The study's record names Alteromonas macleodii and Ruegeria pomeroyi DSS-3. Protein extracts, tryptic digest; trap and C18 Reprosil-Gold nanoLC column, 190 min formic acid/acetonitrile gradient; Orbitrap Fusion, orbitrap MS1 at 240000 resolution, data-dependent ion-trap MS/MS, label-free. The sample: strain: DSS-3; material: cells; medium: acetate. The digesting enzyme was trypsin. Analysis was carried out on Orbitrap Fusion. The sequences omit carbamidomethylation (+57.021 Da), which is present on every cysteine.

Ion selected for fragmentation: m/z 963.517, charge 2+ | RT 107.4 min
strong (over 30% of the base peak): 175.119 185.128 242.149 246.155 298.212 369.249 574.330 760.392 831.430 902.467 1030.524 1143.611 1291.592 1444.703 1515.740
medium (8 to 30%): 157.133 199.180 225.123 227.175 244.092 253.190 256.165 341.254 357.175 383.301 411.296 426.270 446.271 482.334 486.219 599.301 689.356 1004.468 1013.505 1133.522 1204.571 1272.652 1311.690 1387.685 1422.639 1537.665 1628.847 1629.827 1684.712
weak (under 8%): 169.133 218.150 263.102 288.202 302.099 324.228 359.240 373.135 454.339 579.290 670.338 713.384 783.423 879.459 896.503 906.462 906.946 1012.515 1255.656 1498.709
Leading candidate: ALILAGDELQAAADQSALR, probability 0.99
Modifications: none | Molecular formula: C82H140N24O29 | Calculated monoisotopic mass: 1925.0218 Da | Share of listed intensity explained: 72% | Cleavages seen: 17 of 18 | Species: Ruegeria pomeroyi | Neutral mass: 1925.019 Da
Assigned peaks:
mz,ion
175.12,y1
288.20,y2
359.24,y3
446.27,y4
574.33,y5
689.36,y6
760.39,y7
831.43,y8
902.47,y9
1030.52,y10
1143.61,y11
1272.65,y12
1387.69,y13
1444.70,y14
1515.74,y15
185.13,b2
298.21,b3
411.30,b4
482.33,b5
783.42,b8
896.50,b9
1012.52,y10-H2O
1013.51,y10-NH3
1498.71,y15-NH3
157.13,a2
383.30,a4
454.34,a5
199.18,LI-CO internal
227.18,LI internal
242.15,LQ internal
244.09,DQ internal
302.10,GDE internal
357.18,LAGD internal
373.14,AGDE internal
486.22,DELQ internal